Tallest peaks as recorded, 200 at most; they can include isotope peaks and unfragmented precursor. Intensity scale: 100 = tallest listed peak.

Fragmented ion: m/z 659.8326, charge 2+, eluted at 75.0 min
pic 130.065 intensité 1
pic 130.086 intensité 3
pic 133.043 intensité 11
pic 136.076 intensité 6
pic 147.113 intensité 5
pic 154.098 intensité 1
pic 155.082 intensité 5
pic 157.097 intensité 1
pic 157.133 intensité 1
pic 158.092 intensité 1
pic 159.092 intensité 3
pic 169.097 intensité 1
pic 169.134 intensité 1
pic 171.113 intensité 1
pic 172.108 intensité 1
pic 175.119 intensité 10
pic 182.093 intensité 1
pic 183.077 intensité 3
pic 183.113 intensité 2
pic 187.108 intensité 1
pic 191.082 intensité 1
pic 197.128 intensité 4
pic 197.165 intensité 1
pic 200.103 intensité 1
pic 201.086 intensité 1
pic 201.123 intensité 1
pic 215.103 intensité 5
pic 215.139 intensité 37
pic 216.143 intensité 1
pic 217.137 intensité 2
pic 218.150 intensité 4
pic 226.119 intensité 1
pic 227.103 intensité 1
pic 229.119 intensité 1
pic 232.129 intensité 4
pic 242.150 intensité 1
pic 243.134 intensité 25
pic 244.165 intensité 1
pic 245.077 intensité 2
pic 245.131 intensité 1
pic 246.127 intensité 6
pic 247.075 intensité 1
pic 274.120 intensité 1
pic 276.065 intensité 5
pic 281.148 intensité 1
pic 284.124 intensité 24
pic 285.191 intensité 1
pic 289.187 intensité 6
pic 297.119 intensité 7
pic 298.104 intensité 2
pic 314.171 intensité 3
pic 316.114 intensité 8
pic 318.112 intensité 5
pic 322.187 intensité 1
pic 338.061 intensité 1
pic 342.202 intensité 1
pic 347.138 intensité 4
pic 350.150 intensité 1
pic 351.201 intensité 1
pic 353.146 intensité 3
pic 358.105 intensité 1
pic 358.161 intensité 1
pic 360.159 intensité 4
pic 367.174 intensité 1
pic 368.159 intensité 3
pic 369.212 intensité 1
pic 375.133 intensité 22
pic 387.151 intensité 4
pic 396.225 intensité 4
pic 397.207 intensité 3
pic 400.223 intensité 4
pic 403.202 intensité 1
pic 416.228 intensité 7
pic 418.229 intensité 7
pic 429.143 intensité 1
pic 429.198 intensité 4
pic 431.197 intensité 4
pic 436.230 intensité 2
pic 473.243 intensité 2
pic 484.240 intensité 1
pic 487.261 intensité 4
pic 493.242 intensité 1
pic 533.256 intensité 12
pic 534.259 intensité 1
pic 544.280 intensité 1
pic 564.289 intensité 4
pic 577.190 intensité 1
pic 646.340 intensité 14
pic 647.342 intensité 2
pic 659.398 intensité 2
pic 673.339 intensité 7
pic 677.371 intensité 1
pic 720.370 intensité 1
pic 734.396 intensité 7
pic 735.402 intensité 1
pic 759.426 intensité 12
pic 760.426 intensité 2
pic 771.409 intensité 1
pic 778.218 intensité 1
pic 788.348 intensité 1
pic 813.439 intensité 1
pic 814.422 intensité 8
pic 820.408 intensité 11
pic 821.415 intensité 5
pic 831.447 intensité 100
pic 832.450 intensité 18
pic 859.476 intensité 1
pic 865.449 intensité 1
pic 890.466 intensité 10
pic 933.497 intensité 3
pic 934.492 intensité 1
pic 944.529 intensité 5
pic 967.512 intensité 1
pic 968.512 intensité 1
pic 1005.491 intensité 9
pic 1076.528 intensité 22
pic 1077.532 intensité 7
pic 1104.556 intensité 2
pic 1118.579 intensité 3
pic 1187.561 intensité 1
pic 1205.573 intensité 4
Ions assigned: 147.113 y1 +K, 218.150 y2 +A, 289.187 y3 +A, 418.229 y4 +E, 533.256 y5 +D, 646.340 y6 +L, 759.426 y7 +L, 890.466 y8 +M, 1005.491 y9 +D, 1076.528 y10 +A, 1205.573 y11 +E, 243.134 b2 +LE, 314.171 b3 +A, 429.198 b4 +D, 130.086 y1-NH3, 201.123 y2-NH3, 400.223 y4-H2O, 1187.561 y11-H2O, 215.139 a2, 298.104 int(EAD-H2O), 316.114 int(EAD), 318.112 int(ADM), 342.202 int(LLD), 358.161 int(LDE), 360.159 int(DML), 387.151 int(DEAA), 431.197 int(ADML), 473.243 int(DMLL), 216.143 a2 iso1, 534.259 y5 iso1, 647.342 y6 iso1, 760.426 y7 iso1, 1077.532 y10 iso1
Likeliest peptide: LEADMLLDEAAK, probability 0.99
Chemical formula: C56H95N13O21S | Calculated mass: 1317.6486 Da | Error: +1.5 ppm | Intensity explained: 38% | Bond coverage: 11 of 11 | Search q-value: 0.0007 | From protein: Protein thiJ (KK1_026812, A0A151S9C5) | Protein's organism: Cajanus cajan | Observed mass: 1317.651 Da | Residues the ladder does not order: none
Another precursor seems to contribute: QANALFWSPAGR [z=2] - 175.119 y1, 200.103 b2, 487.261 y5, 673.339 y6, 820.408 y7, 933.497 y8, 1118.579 y10

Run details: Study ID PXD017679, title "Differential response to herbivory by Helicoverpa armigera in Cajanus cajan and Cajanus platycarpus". The sample analysed here came from Cajanus cajan. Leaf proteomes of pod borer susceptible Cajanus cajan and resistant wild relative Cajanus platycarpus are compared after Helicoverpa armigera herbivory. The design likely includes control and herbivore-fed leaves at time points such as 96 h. Recorded for this sample: material: leaf. Protease: trypsin. The instrument in this experiment was Q Exactive HF.